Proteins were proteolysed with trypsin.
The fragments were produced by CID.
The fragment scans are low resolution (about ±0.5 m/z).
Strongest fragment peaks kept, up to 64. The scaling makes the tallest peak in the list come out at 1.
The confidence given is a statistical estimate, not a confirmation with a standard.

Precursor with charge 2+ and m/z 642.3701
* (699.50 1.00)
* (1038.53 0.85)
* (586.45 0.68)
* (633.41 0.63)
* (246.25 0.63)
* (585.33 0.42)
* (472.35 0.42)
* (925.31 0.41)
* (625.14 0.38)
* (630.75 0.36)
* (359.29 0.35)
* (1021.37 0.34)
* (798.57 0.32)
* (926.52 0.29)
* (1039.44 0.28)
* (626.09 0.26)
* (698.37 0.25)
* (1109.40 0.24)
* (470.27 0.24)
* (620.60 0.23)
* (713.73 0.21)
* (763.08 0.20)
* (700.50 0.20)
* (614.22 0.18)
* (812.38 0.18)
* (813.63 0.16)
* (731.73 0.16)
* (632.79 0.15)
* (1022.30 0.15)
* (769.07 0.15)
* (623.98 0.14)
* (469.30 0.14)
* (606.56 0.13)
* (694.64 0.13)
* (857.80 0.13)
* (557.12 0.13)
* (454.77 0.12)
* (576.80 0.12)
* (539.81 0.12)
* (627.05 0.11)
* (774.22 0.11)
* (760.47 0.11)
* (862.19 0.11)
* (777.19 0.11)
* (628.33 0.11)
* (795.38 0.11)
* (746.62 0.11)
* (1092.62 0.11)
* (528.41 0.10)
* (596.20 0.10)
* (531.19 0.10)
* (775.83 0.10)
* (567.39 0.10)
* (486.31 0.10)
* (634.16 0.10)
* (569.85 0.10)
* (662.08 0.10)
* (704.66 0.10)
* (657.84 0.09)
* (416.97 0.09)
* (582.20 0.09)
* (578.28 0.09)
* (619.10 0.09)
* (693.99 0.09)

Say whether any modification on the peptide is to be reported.
Nope.

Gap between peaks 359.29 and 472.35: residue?
The two peaks differ by 113.06; this matches leucine or isoleucine (L/I), residue mass 113.08.

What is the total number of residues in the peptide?
Length: 11 residues.

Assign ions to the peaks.
y6 at 699.50; b9 at 1038.53; y5 at 586.45; p-H2O^2 at 633.41; y2 at 246.25; b5 at 585.33; y4 at 472.35; b8 at 925.31; y3 at 359.29; y7 at 798.57; b9 iso1 at 1039.44; b6 at 698.37; y6 iso1 at 700.50; b7 at 812.38; b4-NH3 at 469.30; b7-NH3 at 795.38; b10-NH3 at 1092.62; y9^2 at 528.41; b5-H2O at 567.39; b4 at 486.31

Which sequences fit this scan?
IDEQVLNILAR (very high, 99%)

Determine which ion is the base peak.
That's y6 at m/z 699.50, in other words the last 6 residues (LNILAR), charge 1+.

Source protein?
Uncharacterized protein (CGI_10025210, K1QDU1), residues 191 to 201; the same sequence is also encoded elsewhere (other genes: 3).

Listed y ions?
y2, y3, y4, y5, y6, y7 and y9.